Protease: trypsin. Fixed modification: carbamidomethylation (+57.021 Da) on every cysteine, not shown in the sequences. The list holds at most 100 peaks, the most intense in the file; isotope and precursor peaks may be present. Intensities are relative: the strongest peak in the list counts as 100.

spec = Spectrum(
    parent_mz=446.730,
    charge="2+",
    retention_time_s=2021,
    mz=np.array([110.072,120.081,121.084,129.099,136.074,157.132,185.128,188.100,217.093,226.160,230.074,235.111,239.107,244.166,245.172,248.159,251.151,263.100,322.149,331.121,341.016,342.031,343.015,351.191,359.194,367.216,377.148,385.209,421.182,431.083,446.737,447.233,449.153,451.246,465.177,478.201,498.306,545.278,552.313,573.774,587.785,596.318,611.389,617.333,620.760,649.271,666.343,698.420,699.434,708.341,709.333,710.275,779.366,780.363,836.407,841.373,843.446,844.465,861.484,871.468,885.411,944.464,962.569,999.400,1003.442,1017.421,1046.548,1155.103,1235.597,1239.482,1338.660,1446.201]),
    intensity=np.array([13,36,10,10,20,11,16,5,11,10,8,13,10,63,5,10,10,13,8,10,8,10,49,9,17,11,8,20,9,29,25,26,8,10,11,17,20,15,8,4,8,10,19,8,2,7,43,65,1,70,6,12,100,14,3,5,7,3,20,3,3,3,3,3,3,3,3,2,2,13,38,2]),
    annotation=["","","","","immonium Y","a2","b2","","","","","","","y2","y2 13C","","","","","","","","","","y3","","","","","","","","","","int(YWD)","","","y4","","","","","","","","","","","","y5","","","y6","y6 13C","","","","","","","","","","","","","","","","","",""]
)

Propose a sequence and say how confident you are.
{"IAYWDPK": "99%"}
Likely co-fragmented peptide: FDNTYSLLHTK (3+, m/z 446.89): y2 at 248.159, b3 at 377.148, y4 at 498.306, y5 at 611.389, y6 at 698.420, b7 at 841.373, y7 at 861.484